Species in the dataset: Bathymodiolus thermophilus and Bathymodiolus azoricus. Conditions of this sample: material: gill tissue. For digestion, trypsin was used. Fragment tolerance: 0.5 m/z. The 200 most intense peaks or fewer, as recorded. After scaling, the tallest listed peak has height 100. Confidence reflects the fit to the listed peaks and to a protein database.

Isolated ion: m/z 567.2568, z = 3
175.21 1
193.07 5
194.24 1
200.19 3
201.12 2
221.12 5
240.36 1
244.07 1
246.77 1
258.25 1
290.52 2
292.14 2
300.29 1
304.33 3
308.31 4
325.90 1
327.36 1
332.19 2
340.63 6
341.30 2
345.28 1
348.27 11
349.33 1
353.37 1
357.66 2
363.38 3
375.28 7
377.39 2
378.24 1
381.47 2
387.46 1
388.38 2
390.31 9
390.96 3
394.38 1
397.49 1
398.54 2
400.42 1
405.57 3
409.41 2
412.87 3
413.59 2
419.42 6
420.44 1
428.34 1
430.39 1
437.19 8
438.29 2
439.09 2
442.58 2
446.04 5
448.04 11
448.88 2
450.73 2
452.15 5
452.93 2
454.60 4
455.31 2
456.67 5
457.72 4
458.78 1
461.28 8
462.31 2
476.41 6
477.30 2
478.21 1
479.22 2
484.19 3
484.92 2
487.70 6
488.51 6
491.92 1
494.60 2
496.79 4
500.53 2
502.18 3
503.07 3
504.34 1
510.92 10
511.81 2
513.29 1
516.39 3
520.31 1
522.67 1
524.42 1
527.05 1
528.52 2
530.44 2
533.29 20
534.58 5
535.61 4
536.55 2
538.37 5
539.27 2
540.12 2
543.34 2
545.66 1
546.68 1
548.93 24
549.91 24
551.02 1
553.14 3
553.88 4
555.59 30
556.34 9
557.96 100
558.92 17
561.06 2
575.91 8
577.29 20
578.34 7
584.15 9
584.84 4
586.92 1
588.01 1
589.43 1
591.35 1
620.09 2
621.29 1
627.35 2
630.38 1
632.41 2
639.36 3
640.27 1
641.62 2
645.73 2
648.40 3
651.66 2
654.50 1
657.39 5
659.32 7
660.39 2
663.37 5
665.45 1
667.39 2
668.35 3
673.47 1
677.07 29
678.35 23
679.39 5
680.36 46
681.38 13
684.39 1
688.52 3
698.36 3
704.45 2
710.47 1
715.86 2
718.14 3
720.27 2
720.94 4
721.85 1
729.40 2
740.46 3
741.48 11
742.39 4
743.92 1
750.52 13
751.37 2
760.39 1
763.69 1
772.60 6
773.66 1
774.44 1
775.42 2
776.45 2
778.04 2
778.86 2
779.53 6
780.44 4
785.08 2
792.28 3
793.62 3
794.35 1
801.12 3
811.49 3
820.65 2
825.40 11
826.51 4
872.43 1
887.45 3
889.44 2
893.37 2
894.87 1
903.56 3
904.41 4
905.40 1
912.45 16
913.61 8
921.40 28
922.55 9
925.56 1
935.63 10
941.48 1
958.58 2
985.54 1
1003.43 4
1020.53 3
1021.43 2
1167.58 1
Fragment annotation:
- y3 +SNK, 348.27
- y5 +NA, 533.29
- y6 +M[+15.9949], 680.36
- y7++ +V, 390.31
- y12++, 648.40
- y14++ +GF, 750.52
- b6, 577.29
- b7 +T, 678.35
- b8 +N, 792.28
- b9 +E, 921.40
- b10 +V, 1020.53
- b10++, 510.92
- b11++ +M[+15.9949], 584.15
- b13++ +NA, 677.07
- y14-H2O++, 741.48
- b6 isotope, 578.34
- b7 isotope, 679.39
- y6 isotope, 681.38
- b9 isotope, 922.55
- b10 isotope, 1021.43
Rank 1: LSGFGDTNEVM[+15.9949]NASNK
Est. probability: 0.99
PTMs: oxidation on M11 | Molecular formula: C69H110N20O28S | Explained intensity: 29% | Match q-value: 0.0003 | Precursor neutral mass: 1698.749 Da | Order not shown by the fragments: L1-S2, G3-F4, G5-D6, N12-A13, S14-K16